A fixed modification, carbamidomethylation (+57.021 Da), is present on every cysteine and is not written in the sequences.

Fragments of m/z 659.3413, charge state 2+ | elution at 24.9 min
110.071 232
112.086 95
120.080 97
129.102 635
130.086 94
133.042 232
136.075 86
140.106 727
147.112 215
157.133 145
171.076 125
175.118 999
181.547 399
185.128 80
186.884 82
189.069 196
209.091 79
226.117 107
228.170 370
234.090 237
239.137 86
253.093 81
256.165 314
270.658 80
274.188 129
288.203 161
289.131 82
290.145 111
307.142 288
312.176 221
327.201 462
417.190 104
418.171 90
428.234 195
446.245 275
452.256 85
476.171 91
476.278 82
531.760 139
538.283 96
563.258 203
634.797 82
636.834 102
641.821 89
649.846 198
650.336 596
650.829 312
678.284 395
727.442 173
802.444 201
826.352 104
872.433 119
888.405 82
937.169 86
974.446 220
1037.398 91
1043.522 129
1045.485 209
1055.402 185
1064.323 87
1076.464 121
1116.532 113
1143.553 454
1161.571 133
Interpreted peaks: 112.09 -> immonium R-NH3, 157.13 -> a1, 175.12 -> y1, 228.17 -> a2, 239.14 -> b2-NH3, 256.17 -> b2, 290.15 -> y2, 327.20 -> b3, 428.23 -> y3-H2O, 446.25 -> y3, 531.76 -> y9++, 650.34 -> prec-H2O++, 650.83 -> prec-NH3++, 872.43 -> b8, 974.45 -> y8-NH3, 1045.49 -> y9-NH3, 1116.53 -> y10-NH3, 1143.55 -> b10
ID: K[Propionyl]AASLTEDRDR
Match probability: 90%
Mods: propionylation on K1; Matched intensity: 40%; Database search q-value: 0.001; Protein match: Eukaryotic translation initiation factor 4 gamma 1 (EIF4G1, Q04637); Protein positions: 1206-1216; Taxon: Homo sapiens; Measured neutral mass: 1316.668 Da; Stretches of unproven order: K1-A2, S4-D8

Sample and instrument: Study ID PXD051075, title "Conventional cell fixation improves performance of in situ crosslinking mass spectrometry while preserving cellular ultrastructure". The study's record names Escherichia coli and Homo sapiens. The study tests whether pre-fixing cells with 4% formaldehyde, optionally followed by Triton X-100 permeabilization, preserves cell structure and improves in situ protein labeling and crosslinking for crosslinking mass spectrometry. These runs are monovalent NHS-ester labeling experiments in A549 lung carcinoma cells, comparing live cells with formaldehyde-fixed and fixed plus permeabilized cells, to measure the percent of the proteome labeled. Proteolysis: trypsin. Fragmentation: HCD; instrument: Orbitrap Eclipse.